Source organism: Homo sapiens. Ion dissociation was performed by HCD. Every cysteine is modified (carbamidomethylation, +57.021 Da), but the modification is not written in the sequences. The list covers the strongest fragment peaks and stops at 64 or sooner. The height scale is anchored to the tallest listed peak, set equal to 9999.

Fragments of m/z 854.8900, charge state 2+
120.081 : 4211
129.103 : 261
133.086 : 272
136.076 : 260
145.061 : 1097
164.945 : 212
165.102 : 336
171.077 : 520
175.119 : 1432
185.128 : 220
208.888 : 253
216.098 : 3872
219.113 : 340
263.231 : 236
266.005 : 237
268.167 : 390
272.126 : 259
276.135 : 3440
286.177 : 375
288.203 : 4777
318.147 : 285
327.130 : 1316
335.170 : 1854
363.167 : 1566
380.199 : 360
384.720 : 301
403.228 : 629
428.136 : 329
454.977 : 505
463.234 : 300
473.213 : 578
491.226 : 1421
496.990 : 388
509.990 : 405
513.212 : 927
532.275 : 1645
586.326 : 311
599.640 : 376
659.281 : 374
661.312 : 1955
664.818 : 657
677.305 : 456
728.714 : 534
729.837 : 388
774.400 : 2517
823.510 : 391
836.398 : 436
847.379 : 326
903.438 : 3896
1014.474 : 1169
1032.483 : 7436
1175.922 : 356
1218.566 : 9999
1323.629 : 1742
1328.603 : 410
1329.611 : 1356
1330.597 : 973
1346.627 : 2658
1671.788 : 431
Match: SGAFQWEELEEDIR, probability 90%
PTMs: none
Formula: C75H109N19O27
Monoisotopic mass: 1707.7740 Da
Error: -5.0 ppm
Backbone bonds with an ion: 12 of 13
Protein: Rho-related BTB domain-containing protein 3 (RHOBTB3, O94955)
Order taken from the database: S1-G2
Peak identities: {"1218.566": "y_9", "1032.483": "y_8", "288.203": "y_2", "120.081": "imm(F)", "903.438": "y_7", "216.098": "b_3", "276.135": "internal FQ", "1346.627": "y_10", "774.400": "y_6", "661.312": "y_5", "335.170": "a_4", "532.275": "y_4", "363.167": "b_4", "175.119": "y_1", "491.226": "b_5", "1329.611": "y_10-17", "1014.474": "y_8-18", "145.061": "b_2", "664.818": "y_10-18^2", "403.228": "y_3", "473.213": "b_5-18", "677.305": "b_6", "1328.603": "y_10-18", "219.113": "internal AF", "463.234": "a_5"}